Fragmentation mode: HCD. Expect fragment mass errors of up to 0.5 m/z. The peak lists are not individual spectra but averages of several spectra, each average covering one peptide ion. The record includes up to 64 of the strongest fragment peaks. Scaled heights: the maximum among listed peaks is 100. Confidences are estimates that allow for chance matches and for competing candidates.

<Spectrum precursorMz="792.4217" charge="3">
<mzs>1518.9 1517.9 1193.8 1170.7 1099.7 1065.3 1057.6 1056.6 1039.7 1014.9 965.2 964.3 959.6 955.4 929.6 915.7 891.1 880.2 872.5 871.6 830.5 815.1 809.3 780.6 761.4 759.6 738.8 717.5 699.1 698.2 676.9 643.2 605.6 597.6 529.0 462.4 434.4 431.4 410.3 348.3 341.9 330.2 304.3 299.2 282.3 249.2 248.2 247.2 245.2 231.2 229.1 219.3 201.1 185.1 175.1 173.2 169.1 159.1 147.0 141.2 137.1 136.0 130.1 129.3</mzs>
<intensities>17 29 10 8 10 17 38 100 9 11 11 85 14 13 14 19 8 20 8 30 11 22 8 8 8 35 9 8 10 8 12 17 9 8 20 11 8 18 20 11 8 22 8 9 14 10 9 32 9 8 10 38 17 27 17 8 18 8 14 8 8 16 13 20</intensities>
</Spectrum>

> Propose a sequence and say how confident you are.
VFTTPALQPNLHPPLNNSWTK
Match confidence: 99%

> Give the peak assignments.
y1-NH3 130.1; y1 147.0; imm. W 159.1; a2 219.3; b2-H2O 229.1; y2-NH3 231.2; b2 247.2; b3-H2O 330.2; b3 348.3; b4-H2O 431.4; y3 434.4; y9(2+) 529.0; y10(2+) 597.6; y17(3+) 643.2; y18(3+) 676.9; y13(2+) 759.6; a8 830.5; y15(2+) 880.2; y16(2+) 915.7; y8 959.6; y17(2+) 964.3; y18(2+) 1014.9; y9-NH3 1039.7; y9 1056.6; y9+i 1057.6; y19(2+) 1065.3; y10 1193.8; y13 1517.9; y13+i 1518.9

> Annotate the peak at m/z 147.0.
That peak, m/z 147.0, is y1: the last residue (K), charge 1+.

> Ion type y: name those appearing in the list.
y1, y3, y8, y9, y10, y13, y15, y16, y17, y18 and y19.